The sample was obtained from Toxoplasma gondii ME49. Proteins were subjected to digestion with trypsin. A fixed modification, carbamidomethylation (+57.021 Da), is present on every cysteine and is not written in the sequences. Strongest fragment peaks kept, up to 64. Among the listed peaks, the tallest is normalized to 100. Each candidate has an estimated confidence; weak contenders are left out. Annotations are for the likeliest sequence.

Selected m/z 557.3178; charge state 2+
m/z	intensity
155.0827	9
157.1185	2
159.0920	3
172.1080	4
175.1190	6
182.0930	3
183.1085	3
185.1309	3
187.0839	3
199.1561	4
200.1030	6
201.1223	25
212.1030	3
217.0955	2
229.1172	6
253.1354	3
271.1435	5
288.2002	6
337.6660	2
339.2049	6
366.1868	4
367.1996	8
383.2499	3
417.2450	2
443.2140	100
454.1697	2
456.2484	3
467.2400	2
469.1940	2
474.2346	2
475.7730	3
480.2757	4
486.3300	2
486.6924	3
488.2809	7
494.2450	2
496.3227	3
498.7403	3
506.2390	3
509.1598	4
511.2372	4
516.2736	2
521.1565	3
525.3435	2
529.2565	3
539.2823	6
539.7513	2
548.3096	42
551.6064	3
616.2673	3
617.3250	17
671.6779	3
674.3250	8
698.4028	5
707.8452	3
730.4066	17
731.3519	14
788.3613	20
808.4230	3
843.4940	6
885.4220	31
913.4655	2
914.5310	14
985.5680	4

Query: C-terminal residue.
Arginine, symbol R.

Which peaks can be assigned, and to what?
- y1 +R, 175.12
- y2 +L, 288.20
- y3 +E, 417.25
- y4 +A, 488.28
- y5 +E, 617.33
- y6 +L, 730.41
- y7 +L, 843.49
- y8 +A, 914.53
- y9 +A, 985.57
- b2 +QA, 200.10
- b3 +A, 271.14
- b2-H2O, 182.09
- b4-NH3, 367.20
- b8-H2O, 808.42
- a2, 172.11
- prec-H2O 2+, 548.31
- internal LEAE, 443.21

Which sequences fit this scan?
1. QAALLEAELR (0.99)

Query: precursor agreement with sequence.
The computed m/z is 557.3168; the error is therefore +1.9 ppm.

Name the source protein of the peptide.
Carbamoylphosphate synthetase (TGME49_215260, S8EZC1), residues 926 to 935.

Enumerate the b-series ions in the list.
b2 and b3.

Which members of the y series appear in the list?
y1, y2, y3, y4, y5, y6, y7, y8 and y9.